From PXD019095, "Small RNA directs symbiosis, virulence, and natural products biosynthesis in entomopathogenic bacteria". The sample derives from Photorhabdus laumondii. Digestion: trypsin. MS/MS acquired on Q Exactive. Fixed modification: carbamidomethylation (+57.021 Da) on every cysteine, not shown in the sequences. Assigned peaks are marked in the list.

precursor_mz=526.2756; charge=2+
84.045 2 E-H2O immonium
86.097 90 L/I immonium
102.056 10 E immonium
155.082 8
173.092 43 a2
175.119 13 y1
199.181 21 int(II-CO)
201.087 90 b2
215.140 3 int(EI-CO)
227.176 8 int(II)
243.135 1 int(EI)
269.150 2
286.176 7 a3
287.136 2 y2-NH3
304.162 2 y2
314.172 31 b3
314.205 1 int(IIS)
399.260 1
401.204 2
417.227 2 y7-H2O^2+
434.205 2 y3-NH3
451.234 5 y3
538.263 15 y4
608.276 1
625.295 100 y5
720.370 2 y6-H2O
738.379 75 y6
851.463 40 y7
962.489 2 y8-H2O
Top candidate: AEIISSFER
Certainty: firm, 99%
Molecular formula: C46H74N12O16
Mass error: +2.0 ppm
Measured neutral mass: 1050.537 Da